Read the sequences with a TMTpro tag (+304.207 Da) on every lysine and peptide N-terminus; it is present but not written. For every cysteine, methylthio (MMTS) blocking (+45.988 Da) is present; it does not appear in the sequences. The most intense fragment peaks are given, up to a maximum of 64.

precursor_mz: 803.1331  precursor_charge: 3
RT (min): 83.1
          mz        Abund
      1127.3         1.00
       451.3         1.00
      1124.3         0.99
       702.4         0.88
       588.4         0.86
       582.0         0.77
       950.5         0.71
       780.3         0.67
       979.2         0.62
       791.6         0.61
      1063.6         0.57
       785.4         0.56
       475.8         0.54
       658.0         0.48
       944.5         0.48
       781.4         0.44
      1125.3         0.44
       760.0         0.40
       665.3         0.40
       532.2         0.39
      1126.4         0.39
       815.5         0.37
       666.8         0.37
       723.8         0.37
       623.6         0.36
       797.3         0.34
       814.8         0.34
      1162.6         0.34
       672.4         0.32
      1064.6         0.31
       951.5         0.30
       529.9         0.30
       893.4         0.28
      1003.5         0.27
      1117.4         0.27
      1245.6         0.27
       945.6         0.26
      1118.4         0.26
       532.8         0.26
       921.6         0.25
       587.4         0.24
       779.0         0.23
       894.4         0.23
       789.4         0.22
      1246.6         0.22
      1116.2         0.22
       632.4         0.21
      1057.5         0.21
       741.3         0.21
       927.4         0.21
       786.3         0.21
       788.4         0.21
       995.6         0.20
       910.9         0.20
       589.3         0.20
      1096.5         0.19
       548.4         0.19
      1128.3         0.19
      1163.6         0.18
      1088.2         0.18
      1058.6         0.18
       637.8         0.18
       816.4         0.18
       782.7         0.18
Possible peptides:
#1 NFVDIGIVTSIEINHK: secure, 99%
PTMs: only the fixed ones; Theoretical neutral mass: 2406.3768 Da; Precursor mass error: +0.3 ppm; Bond coverage: 13 of 15; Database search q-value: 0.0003; Neutral mass: 2406.377 Da
Matched peaks:
y1	451.3
y3	702.4
y2	588.4
b8(2+)	582.0
b6	950.5
b4	780.3
b15(2+)	979.2
b7	1063.6
y5	944.5
y4	815.5
b10-H2O(2+)	666.8
y8(2+)	623.6
y12(2+)	814.8
b8	1162.6
b7 iso1	1064.6
b6 iso1	951.5
b5	893.4
y8	1245.6
y5 iso1	945.6
y14(2+)	921.6
y8 iso1	1246.6
b9(2+)	632.4
y6	1057.5
y2 iso1	589.3
b2-H2O	548.4
b8 iso1	1163.6
y6 iso1	1058.6
y4 iso1	816.4

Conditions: The sample under study is from Homo sapiens. Experimental condition: strain: neuroblastoma cell line expressing inducible ALK-BirA*; material: cells; extract: streptavidin pull-down of biotinylated proteins. Proteins were proteolysed with trypsin. Instrument: Orbitrap Fusion Lumos (fragmentation by CID). The fragment scans are low resolution (about ±0.5 m/z).